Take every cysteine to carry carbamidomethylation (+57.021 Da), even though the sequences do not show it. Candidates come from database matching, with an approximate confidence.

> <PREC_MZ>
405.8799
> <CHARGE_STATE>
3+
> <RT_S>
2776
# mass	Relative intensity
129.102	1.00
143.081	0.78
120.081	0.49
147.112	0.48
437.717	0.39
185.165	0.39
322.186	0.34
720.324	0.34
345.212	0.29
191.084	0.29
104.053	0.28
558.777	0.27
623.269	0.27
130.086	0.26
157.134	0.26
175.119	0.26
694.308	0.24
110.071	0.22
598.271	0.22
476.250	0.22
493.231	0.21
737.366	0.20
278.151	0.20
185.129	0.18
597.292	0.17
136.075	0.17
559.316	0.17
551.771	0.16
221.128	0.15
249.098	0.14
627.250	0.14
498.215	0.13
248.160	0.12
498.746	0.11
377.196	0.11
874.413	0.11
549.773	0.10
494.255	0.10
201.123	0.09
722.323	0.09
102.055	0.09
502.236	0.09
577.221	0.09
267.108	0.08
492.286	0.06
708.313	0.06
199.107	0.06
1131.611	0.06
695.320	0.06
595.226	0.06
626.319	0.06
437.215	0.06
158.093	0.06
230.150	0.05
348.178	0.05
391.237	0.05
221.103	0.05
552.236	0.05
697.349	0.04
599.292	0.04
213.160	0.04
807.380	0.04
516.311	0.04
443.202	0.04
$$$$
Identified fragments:
| m/z | ion |
|---|---|
| 147.112 | y(1) +K |
| 278.151 | y(2) +M |
| 391.237 | y(3) +L |
| 492.286 | y(4) +T |
| 737.366 | y(6) +NM |
| 874.413 | y(7) +H |
| 437.717 | y(7)++ |
| 502.236 | y(8)++ +E |
| 551.771 | y(9)++ +V |
| 213.160 | b(2) +LV |
| 129.102 | y(1)-H2O |
| 130.086 | y(1)-NH3 |
| 493.231 | y(8)-H2O++ |
| 807.380 | b(7)-H2O |
| 185.165 | a(2) |
| 102.055 | Imm-E |
| 104.053 | Imm-M |
| 110.071 | Imm-H |
Peptide candidates:
1. LVEHNMTLMK 99%
From protein: Proline dehydrogenase 1, mitochondrial (slgA, Q04499) | Taxon: Drosophila melanogaster

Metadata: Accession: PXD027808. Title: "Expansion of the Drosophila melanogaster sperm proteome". Taxon: Drosophila melanogaster. Sample details: strain: w1118; material: sperm from seminal vesicles; time: 7 days old; medium: cornmeal medium. Digest: trypsin. Measured on Q Exactive.